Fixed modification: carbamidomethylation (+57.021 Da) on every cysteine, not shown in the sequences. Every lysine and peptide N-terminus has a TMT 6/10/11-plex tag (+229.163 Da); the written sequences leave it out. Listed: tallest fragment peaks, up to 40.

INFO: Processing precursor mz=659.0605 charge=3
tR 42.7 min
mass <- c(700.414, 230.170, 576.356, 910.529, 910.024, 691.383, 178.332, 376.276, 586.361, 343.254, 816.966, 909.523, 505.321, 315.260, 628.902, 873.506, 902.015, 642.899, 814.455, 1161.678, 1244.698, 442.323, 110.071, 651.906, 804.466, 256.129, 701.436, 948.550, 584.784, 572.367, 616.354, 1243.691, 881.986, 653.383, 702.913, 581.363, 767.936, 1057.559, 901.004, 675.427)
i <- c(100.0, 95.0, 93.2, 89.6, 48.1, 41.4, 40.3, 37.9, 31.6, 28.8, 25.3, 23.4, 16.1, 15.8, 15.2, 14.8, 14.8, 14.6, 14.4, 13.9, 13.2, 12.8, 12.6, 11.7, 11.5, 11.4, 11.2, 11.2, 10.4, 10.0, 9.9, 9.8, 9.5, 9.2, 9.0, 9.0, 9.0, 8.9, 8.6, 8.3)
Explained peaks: 376.28 is y1 +K; 505.32 is y2 +E; 576.36 is y3 +A; 691.38 is y4 +N[Deamidated]; 804.47 is y5 +I; 581.36 is y6^2 +K; 702.91 is y8^2 +NE; 816.97 is y10^2 +VE; 343.25 is b1 +I; 442.32 is b2 +V; 814.46 is b5 +ENE; 586.36 is b6^2 +K; 642.90 is b7^2 +I; 700.41 is b8^2 +N[Deamidated]; 572.37 is y6-18^2; 315.26 is a1; 653.38 is prec-17^3; 230.17 is intact tag
ID: IVENEKIN[Deamidated]AEK, probability 99%
Elemental formula: C79[13C]12H154N17[15N]3O27
Error: -0.5 ppm
Explained intensity: 59%
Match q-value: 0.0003
Residues whose order the peaks leave open: N4-E5

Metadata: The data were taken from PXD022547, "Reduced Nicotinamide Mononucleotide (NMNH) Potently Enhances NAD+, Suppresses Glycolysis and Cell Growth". Source organism: Homo sapiens. Peptides were produced with trypsin as the protease. Peptides were fragmented with HCD and the spectra were recorded on Orbitrap Fusion Lumos.